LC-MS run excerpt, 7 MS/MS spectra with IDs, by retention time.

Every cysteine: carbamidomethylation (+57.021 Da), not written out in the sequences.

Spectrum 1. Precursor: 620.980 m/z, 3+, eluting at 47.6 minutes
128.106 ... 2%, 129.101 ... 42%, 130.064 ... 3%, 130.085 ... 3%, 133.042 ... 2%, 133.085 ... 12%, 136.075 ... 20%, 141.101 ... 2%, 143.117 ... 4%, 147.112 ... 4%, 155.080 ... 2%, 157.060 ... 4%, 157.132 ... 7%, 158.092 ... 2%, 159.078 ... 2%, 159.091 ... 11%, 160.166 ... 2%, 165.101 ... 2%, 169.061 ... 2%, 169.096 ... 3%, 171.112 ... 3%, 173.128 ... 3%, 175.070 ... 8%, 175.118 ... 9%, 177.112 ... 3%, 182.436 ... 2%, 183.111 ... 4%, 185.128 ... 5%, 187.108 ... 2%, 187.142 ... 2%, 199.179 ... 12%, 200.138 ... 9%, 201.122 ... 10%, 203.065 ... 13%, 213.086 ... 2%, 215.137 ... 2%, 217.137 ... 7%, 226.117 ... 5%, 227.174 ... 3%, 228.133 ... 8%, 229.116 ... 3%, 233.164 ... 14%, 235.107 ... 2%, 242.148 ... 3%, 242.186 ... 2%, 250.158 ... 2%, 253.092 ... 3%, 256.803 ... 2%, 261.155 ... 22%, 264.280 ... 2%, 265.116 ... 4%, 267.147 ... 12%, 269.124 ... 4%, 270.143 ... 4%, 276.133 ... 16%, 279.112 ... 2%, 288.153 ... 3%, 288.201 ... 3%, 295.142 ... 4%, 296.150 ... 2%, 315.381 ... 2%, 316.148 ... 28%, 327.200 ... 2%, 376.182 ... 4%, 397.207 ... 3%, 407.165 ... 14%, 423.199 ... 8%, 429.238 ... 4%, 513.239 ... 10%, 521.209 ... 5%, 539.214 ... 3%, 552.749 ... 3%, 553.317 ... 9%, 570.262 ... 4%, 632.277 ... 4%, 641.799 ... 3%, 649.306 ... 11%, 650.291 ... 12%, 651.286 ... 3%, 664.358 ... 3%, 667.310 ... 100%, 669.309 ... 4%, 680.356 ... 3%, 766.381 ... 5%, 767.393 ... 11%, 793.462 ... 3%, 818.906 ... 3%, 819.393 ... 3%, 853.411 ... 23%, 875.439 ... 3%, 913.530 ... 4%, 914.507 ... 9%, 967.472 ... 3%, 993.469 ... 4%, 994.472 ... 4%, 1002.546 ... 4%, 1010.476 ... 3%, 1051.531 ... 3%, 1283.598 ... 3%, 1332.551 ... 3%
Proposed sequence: SDIIFFQ(deam)RSVPGHDNK 85% / SDIIFFQR(cit)SVPGHDNK 10%
These differ only in where the modification sits.
PTMs: deamidation on Q7; Explained intensity: 45%
Peak labels, assuming the first:
* 667.310 = y6
* 129.101 = y1-H2O
* 316.148 = b3
* 853.411 = y8
* 261.155 = y2
* 407.165 = int. PGHD
* 203.065 = b2
* 650.291 = y6-NH3
* 649.306 = y6-H2O
* 513.239 = y4
* 175.070 = a2
* 766.381 = y7
* 521.209 = int. PGHDN
* 147.112 = y1
* 570.262 = y5
* 376.182 = y3
* 130.085 = y1-NH3
* 288.153 = a3

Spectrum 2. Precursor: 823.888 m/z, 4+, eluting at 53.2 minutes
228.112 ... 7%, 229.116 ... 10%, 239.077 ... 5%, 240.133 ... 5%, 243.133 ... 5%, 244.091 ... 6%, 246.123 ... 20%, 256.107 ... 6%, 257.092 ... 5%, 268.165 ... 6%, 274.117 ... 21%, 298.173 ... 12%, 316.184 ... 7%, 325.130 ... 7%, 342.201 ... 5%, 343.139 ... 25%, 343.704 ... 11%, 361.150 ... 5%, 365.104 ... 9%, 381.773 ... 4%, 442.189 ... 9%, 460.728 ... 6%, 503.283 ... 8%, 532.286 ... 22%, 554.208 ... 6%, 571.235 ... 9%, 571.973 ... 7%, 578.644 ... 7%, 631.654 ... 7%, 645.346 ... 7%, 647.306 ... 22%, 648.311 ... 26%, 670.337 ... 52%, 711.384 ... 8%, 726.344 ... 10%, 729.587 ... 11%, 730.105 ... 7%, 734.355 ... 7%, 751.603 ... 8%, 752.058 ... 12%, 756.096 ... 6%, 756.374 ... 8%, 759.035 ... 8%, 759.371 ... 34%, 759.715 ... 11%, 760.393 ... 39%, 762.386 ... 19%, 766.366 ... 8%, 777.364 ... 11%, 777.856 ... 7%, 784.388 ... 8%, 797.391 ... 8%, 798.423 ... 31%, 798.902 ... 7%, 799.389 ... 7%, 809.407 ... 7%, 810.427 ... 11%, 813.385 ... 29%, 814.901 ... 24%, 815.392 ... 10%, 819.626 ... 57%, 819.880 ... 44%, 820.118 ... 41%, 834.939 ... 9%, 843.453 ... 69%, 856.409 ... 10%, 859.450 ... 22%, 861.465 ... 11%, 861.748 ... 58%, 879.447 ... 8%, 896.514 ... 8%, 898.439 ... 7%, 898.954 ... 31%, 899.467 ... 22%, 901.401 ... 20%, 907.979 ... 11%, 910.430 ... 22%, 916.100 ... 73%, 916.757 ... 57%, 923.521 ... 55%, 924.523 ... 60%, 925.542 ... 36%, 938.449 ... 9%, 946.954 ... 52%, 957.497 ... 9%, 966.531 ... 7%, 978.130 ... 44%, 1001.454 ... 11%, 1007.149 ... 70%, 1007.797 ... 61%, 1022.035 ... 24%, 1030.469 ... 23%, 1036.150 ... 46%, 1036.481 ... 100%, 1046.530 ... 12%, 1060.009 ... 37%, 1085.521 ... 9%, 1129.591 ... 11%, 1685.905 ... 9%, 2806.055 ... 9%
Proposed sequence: WSSWYNGHRPEPGLGGGDFETFENLRQR 99%
PTMs: none; Explained intensity: 44%
Peak labels:
* 1036.481 = y27³⁺ isotope
* 916.100 = y24³⁺
* 1007.149 = y26³⁺
* 861.748 = y23³⁺
* 819.626 = precursor-NH3⁴⁺
* 670.337 = y10²⁺
* 946.954 = y17²⁺
* 1036.150 = y27³⁺
* 819.880 = precursor-NH3⁴⁺ isotope
* 978.130 = y25³⁺
* 1060.009 = y19²⁺
* 798.423 = y6-NH3
* 813.385 = y14²⁺
* 343.139 = b3-H2O
* 532.286 = y8²⁺
* 274.117 = b2
* 246.123 = a2
* 1046.530 = y8-NH3
* 777.364 = y27⁴⁺
* 343.704 = y5²⁺
* 938.449 = y17-NH3²⁺
* 756.374 = y12²⁺
* 759.035 = y20³⁺
* 631.654 = y17³⁺
* 777.856 = b13²⁺
* 898.439 = y16²⁺
* 256.107 = b2-H2O
* 268.165 = int. PGL
* 361.150 = b3

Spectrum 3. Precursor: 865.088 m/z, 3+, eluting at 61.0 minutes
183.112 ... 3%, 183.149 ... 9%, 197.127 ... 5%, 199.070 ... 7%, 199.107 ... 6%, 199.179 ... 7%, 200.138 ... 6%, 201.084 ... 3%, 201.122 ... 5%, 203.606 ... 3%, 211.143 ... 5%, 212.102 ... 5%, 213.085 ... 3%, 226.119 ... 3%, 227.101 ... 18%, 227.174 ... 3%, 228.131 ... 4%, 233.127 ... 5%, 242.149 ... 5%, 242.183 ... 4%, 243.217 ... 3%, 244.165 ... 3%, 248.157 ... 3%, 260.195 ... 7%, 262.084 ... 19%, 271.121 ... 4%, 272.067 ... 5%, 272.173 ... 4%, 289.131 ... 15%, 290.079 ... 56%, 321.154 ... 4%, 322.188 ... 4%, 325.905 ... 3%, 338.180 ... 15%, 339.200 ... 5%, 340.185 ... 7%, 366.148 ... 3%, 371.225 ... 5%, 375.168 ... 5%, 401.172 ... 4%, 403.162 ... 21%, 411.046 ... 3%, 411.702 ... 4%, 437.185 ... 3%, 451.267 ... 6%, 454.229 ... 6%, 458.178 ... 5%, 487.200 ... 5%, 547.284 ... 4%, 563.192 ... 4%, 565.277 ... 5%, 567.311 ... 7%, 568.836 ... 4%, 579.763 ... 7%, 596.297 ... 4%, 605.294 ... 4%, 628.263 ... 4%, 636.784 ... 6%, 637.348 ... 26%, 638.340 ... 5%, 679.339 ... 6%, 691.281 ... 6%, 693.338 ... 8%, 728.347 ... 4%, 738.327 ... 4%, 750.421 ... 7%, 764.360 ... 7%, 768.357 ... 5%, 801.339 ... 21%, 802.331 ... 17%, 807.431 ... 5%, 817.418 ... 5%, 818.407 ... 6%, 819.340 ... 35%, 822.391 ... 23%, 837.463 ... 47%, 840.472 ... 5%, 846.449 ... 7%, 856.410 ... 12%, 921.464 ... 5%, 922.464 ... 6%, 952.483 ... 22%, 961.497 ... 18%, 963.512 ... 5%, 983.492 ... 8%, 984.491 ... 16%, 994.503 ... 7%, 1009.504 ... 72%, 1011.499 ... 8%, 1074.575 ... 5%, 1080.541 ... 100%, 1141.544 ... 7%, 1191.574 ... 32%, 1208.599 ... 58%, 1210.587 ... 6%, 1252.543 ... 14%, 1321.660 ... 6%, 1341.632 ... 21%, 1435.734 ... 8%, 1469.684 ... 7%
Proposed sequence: CEICKQPLENLQAGDSIWIYR 99%
PTMs: only the fixed ones; Explained intensity: 62%
Peak labels:
* 1080.541 = y9
* 1009.504 = y8
* 1208.599 = y10
* 290.079 = b2
* 837.463 = y6
* 819.340 = b6
* 1191.574 = y10-NH3
* 637.348 = y4
* 952.483 = y7
* 403.162 = b3
* 801.339 = b6-H2O
* 262.084 = a2
* 338.180 = y2
* 289.131 = int. CK
* 183.149 = int. PL-CO
* 1435.734 = y12
* 750.421 = y5
* 567.311 = int. PLENL
* 579.763 = b9²⁺
* 340.185 = int. PLE
* 636.784 = b10²⁺
* 200.138 = int. NL-CO
* 691.281 = b5
* 451.267 = y3
* 454.229 = int. PLEN
* 201.122 = int. SI
* 242.149 = int. LQ
* 272.067 = b2-H2O
* 211.143 = int. PL
* 375.168 = a3
* 339.200 = int. QPL
* 563.192 = b4
* 596.297 = y10-NH3²⁺
* 401.172 = b6-H2O²⁺
* 228.131 = int. NL
* 321.154 = y2-NH3
* 226.119 = int. QP
* 183.112 = int. SI-H2O

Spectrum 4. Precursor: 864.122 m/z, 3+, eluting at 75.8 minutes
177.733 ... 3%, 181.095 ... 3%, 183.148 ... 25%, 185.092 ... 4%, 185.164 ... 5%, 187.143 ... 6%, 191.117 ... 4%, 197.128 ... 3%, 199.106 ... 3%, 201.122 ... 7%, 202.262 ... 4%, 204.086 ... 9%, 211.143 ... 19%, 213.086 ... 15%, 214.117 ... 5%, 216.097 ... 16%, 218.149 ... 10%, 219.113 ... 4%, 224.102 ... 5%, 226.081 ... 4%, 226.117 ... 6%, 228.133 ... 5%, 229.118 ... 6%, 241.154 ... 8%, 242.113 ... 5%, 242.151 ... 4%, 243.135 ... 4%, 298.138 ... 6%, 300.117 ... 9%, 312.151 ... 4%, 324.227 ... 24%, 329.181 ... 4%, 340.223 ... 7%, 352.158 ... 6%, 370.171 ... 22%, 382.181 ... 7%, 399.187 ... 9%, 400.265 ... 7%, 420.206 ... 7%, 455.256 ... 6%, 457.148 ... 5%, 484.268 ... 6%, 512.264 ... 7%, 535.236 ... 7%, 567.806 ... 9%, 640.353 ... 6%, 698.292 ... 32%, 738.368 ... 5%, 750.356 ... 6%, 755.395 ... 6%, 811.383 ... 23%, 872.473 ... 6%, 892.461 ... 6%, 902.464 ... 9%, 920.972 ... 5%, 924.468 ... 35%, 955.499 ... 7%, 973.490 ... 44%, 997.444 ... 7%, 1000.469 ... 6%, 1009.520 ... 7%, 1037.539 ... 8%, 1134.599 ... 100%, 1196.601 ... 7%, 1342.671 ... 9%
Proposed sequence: SPDVLKDFAPGSQLPILLYDSDAK at M+1 90%
PTMs: none; Explained intensity: 75%
Peak labels:
* 1134.599 = y10
* 973.490 = b9
* 924.468 = y8
* 698.292 = y6
* 183.148 = int. LP-CO
* 324.227 = int. LPI
* 811.383 = y7
* 370.171 = int. PGSQ
* 211.143 = int. LP
* 216.097 = int. SQ
* 213.086 = int. PD
* 218.149 = y2
* 300.117 = b3
* 1342.671 = b13
* 399.187 = b4
* 902.464 = b8
* 567.806 = y10²⁺
* 1037.539 = y9
* 512.264 = b5
* 1196.601 = b12-H2O
* 420.206 = y4
* 955.499 = b9-H2O
* 535.236 = y5
* 201.122 = y2-NH3
* 755.395 = b7
* 226.117 = int. APG
* 224.102 = int. PGS-H2O
* 242.113 = int. PGS
* 738.368 = b7-NH3
* 329.181 = int. SQL
* 219.113 = int. FA
* 191.117 = int. FA-CO
* 242.151 = int. QL
* 185.092 = b2

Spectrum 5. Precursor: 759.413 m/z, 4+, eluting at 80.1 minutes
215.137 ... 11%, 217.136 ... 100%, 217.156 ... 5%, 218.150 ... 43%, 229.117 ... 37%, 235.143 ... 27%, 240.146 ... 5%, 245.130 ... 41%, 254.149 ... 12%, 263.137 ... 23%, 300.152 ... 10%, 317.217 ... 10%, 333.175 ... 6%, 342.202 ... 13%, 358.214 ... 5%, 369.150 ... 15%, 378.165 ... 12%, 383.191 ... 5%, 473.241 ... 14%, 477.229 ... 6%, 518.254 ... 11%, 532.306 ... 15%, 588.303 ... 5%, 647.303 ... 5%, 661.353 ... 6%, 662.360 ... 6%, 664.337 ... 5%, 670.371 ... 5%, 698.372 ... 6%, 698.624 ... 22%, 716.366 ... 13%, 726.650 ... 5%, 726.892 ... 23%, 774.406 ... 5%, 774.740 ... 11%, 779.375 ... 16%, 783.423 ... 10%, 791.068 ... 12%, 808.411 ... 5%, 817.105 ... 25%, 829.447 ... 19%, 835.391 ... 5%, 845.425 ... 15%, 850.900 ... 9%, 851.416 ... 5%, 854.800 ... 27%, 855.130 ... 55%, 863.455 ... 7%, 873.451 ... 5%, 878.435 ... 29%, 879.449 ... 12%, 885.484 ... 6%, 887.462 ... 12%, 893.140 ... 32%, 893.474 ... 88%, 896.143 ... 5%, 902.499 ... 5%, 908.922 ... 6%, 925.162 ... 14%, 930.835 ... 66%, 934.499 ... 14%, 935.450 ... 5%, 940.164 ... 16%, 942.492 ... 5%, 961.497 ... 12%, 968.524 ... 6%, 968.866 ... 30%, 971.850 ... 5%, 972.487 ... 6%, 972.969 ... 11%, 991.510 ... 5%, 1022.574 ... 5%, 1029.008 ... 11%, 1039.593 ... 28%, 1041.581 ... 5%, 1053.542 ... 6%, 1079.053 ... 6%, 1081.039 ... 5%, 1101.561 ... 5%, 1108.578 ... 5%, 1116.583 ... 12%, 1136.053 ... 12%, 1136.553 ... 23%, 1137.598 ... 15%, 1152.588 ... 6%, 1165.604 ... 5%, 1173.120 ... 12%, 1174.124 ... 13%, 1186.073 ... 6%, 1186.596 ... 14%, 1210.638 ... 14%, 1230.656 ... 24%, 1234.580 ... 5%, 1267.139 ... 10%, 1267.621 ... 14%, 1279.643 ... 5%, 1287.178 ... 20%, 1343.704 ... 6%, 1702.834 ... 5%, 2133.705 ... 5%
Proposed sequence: MLLDIKTRLEQEIATYRSLLEGQDAK 99%
PTMs: none; Explained intensity: 44%
Peak labels:
* 217.136 = a2
* 893.474 = y23³⁺ isotope
* 930.835 = y24³⁺
* 855.130 = y22³⁺ isotope
* 218.150 = y2
* 245.130 = b2
* 893.140 = y23³⁺
* 854.800 = y22³⁺
* 817.105 = y21³⁺
* 726.892 = b12-H2O²⁺
* 473.241 = b4
* 342.202 = int. LLD
* 1116.583 = y10
* 774.740 = y20³⁺ isotope
* 518.254 = y5
* 300.152 = int. LEG
* 1152.588 = y20-NH3²⁺
* 968.524 = y25³⁺
* 333.175 = y3
* 873.451 = y8
* 358.214 = b3
* 647.303 = y6
* 726.650 = y25⁴⁺
* 942.492 = y9-H2O
* 1279.643 = y11
* 1101.561 = y19-H2O²⁺
* 774.406 = y20³⁺

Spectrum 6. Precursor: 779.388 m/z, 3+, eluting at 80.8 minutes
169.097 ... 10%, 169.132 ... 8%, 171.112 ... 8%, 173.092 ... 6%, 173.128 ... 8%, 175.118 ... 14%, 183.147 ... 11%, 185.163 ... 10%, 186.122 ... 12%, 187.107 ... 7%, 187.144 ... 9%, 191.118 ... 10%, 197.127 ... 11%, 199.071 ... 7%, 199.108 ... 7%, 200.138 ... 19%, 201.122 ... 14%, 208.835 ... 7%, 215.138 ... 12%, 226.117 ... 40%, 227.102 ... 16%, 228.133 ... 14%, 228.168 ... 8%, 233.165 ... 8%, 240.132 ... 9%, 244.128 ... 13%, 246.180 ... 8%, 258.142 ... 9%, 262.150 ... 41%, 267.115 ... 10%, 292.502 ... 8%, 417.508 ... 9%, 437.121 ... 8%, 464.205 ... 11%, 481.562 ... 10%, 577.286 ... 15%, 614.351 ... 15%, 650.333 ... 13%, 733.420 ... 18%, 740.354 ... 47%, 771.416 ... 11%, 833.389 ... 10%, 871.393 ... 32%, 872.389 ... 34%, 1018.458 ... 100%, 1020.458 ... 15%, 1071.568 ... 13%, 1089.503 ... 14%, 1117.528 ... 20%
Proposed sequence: (ac)-CQLKSLGFDKVFMYLSDSR 90%
PTMs: acetylation on the N-terminus; Explained intensity: 43%
Peak labels:
* 1018.458 = y8
* 740.354 = y6
* 262.150 = y2
* 872.389 = y7 isotope
* 871.393 = y7
* 1117.528 = y9
* 577.286 = y5
* 175.118 = y1
* 464.205 = y4
* 240.132 = int. SLG-H2O
* 258.142 = int. SLG

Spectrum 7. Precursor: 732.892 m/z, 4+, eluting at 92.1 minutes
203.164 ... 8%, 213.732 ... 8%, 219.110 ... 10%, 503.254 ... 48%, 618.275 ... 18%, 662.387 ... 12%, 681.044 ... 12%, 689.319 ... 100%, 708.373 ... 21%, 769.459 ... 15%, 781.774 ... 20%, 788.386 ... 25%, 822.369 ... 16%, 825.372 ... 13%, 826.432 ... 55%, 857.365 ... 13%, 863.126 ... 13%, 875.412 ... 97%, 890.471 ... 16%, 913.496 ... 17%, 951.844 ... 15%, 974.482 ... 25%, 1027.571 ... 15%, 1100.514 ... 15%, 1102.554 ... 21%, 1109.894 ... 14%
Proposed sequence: LRAEIENIKKQCQTLQVSVADAEQR at M+1 90%
PTMs: only the fixed ones; Explained intensity: 65%
Peak labels:
* 689.319 = y6
* 875.412 = y8
* 826.432 = b7
* 503.254 = y4
* 974.482 = y9
* 788.386 = y7
* 1102.554 = y10
* 618.275 = y5
* 913.496 = b15²⁺
* 662.387 = b11²⁺

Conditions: The sample was sourced from Homo sapiens. Sample conditions: material: urine; method: MStern blot, Q Exactive, 75 min gradient, DDA. Proteolytic enzyme: trypsin. Fragmentation was done with HCD.